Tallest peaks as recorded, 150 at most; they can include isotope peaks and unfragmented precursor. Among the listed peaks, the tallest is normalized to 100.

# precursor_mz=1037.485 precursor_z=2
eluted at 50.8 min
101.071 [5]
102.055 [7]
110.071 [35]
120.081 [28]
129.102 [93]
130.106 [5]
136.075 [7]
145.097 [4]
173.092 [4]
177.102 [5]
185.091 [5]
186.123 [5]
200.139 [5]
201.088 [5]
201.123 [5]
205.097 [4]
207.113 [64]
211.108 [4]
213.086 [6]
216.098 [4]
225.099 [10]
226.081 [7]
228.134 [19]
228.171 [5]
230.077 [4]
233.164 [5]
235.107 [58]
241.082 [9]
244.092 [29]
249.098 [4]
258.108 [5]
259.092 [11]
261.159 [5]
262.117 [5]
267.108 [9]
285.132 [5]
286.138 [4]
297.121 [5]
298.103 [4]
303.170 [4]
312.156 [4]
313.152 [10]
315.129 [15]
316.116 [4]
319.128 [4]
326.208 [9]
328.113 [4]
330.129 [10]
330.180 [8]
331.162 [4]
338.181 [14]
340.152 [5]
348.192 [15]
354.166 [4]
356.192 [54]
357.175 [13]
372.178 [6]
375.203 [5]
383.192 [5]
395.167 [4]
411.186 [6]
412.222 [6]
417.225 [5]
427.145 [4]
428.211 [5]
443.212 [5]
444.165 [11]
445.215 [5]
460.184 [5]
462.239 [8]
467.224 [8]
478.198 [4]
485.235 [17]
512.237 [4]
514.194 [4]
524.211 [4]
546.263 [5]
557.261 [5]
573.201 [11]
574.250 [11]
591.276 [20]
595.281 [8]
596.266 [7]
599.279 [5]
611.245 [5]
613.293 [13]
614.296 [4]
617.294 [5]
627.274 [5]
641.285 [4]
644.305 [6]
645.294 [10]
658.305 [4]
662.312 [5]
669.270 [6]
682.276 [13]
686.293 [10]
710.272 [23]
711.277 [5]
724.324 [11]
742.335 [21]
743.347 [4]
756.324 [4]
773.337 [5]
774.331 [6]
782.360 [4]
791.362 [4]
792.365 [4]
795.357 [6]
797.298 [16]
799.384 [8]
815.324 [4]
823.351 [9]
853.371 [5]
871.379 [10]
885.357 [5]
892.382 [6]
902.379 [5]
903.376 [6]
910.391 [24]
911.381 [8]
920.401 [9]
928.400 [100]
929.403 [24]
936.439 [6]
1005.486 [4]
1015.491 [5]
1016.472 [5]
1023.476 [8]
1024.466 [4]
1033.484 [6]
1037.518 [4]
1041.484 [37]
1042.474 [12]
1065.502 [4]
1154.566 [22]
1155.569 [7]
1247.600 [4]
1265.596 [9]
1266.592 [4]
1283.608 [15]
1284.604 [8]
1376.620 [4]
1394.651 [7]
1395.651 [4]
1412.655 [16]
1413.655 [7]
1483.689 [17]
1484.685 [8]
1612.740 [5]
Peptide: SFLNEAEELIGEEQEHSL - near certain
Mods: none
Formula: C89H136N22O35
Calculated monoisotopic mass: 2072.9538 Da
Order not shown by the fragments: S1-F2, H16-L18
Peaks accounted for: 101.071: Imm-Q, 102.055: Imm-E, 110.071: Imm-H, 120.081: Imm-F, 173.092: internal EA-28, 200.139: internal LN-28, 201.088: internal EA, 201.123: y2-18, 207.113: a2, 216.098: internal NE-28, 225.099: internal HS, 226.081: internal NE-18, 228.134: internal LN, 233.164: internal FL-28, 235.107: b2, 241.082: internal EE-18, 244.092: internal NE, 249.098: internal EH-18, 258.108: internal EQ, 259.092: internal EE, 261.159: internal FL, 267.108: internal EH, 297.121: internal NEA-18, 298.103: internal GEE-18, 315.129: internal NEA, 316.116: internal GEE, 330.129: internal EAE, 330.180: b3-18, 338.181: y3-18, 348.192: b3, 354.166: internal EEL-18, 356.192: y3, 357.175: internal LNE, 372.178: internal EEL, 375.203: internal FLN, 395.167: internal QEH, 428.211: internal LNEA, 443.212: internal AEEL, 462.239: b4, 467.224: y4-18, 485.235: y4, 512.237: y9-18(2+), 524.211: internal EQEH, 574.250: b5-17, 591.276: b5, 595.281: y5-18, 596.266: y5-17, 613.293: y5, 614.296: y5+i, 644.305: b6-18, 645.294: b6-17, 662.312: b6, 724.324: y6-18, 742.335: y6, 774.331: b7-17, 791.362: b7, 792.365: b7+i, 853.371: y7-18, 871.379: y7, 902.379: b8-18, 903.376: b8-17, 910.391: y8-18, 911.381: y8-17, 920.401: b8, 928.400: y8, 929.403: y8+i, 1005.486: a9, 1023.476: y9-18, 1024.466: y9-17, 1033.484: b9, 1041.484: y9, 1154.566: y10, 1155.569: y10+i, 1265.596: y11-18, 1266.592: y11-18+i, 1283.608: y11, 1284.604: y11+i, 1394.651: y12-18, 1395.651: y12-18+i, 1412.655: y12, 1413.655: y12+i, 1483.689: y13, 1484.685: y13+i, 1612.740: y14

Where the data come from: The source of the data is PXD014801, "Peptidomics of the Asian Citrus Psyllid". The specimen is from Diaphorina citri. These peptides were analyzed without prior protease digestion. Spectra from Orbitrap Fusion Lumos.